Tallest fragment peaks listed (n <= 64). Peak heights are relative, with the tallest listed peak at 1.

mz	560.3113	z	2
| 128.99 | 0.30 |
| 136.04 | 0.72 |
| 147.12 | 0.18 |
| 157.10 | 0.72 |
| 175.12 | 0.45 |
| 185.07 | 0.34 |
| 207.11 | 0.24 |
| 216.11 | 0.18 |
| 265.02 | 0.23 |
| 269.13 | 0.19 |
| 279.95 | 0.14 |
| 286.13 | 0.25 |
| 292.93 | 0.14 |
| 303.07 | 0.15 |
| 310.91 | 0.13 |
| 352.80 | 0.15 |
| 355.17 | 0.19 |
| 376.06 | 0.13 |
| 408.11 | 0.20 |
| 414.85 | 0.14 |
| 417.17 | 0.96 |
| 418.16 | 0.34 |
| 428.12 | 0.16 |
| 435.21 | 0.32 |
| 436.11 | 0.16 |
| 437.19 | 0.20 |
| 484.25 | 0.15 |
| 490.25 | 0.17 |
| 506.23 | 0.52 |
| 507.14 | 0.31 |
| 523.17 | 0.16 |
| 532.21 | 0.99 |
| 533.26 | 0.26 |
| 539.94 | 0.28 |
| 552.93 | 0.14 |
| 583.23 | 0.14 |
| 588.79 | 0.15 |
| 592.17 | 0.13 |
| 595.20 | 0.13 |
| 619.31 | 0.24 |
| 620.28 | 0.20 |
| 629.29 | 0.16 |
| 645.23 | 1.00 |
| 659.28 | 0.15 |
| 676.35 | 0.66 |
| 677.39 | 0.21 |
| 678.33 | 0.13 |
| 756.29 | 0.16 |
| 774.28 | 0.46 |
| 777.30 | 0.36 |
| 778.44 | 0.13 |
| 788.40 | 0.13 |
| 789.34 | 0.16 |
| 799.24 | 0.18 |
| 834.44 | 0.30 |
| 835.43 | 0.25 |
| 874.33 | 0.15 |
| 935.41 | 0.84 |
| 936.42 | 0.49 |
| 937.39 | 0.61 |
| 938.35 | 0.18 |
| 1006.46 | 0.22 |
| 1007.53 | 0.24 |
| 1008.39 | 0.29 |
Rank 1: IATGTGIAPYR (99%)
PTMs: none
Formula: C50H82N14O15
Calculated monoisotopic mass: 1118.6084 Da
Precursor error: -0.3 ppm
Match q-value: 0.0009
Protein: Ferredoxin--NADP reductase (Tery_3658, Q10YF4)
Residues: 257-267
Taxon: Trichodesmium erythraeum
Order not fixed by the main ion series: P9-Y10
Matched peaks:
175.12,y1
435.21,y3
506.23,y4
619.31,y5
676.35,y6
777.30,y7
834.44,y8
935.41,y9
1006.46,y10
185.07,b2
286.13,b3
417.17,y3-H2O
659.28,y6-NH3
157.10,a2
136.04,imm. Y
418.16,y3-H2O isotope
677.39,y6 isotope
778.44,y7 isotope
936.42,y9 isotope

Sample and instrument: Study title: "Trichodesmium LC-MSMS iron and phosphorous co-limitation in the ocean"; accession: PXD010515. The sample was obtained from Trichodesmium erythraeum IMS101. Sample details: strain: IMS101. Proteolytic enzyme: trypsin. The data come from Orbitrap Fusion. Expect fragment mass errors of up to 0.5 m/z.